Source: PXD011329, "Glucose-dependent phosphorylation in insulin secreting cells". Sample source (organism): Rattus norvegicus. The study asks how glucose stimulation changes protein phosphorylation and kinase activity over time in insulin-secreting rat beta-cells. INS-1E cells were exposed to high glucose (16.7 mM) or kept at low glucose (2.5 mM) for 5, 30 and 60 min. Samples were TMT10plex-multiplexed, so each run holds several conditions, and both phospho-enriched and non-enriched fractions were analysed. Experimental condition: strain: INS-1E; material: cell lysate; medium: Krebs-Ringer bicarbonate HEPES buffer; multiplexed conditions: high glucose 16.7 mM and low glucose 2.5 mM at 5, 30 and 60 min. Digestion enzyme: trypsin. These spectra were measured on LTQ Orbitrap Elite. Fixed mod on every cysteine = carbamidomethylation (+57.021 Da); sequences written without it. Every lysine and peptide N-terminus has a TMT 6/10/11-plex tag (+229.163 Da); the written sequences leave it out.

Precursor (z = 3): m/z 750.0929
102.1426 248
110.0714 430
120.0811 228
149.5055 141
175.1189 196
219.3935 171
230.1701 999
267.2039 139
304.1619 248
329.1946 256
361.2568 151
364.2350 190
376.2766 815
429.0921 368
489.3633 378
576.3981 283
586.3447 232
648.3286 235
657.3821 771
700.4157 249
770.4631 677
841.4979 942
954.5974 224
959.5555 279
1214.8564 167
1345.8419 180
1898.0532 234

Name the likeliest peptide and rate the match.
#1 DQLALAIGTLGENM(ox)SLK: firm

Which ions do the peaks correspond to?
intact tag 230.1701, y1 376.2766, y2 489.3633, y3 576.3981, b3 586.3447, b4 657.3821, b5 770.4631, b6 841.4979, b7 954.5974